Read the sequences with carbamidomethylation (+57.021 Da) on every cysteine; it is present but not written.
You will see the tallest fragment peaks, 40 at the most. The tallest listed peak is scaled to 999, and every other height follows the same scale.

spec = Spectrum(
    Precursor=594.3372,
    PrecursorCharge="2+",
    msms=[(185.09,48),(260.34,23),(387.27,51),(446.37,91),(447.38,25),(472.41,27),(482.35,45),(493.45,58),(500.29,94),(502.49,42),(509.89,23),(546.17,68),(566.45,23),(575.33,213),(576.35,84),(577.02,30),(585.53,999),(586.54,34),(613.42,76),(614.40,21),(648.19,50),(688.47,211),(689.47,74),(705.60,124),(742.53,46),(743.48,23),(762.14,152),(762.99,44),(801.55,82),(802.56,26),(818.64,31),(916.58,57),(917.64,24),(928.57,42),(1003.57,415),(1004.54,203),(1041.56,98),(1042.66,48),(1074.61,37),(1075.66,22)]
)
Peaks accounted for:
y_2	260.34
y_5	575.33
y_6	688.47
y_7	801.55
y_8	916.58
b_3	387.27
b_4	500.29
b_5	613.42
b_8	928.57
b_9	1041.56
b_4-18	482.35
a_4	472.41
parent-18^2	585.53
y_5 isotope	576.35
b_5 isotope	614.40
y_6 isotope	689.47
y_7 isotope	802.56
y_8 isotope	917.64
b_9 isotope	1042.66
Possible identities:
  DRDLIIDSLK (99%)
Modifications: none; Molecular formula: C51H90N14O18; Calculated monoisotopic mass: 1186.6558 Da; Intensity explained: 59%; Backbone bonds with an ion: 6 of 9; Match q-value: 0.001; Organism: Magallana gigas; Observed mass: 1186.660 Da; Order taken from the database: D1-R2, I6-S8

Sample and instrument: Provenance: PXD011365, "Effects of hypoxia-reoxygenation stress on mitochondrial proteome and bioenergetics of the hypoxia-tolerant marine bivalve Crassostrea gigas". Sample species: Magallana gigas. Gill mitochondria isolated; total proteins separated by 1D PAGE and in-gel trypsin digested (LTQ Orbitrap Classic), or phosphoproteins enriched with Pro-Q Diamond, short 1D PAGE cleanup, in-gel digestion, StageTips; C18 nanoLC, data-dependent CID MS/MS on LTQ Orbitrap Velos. The sample: material: gill mitochondria; extract: phosphoprotein-enriched mitochondrial proteins. Proteolysis was carried out with trypsin. Low-resolution MS/MS; allow 0.5 m/z on fragment masses.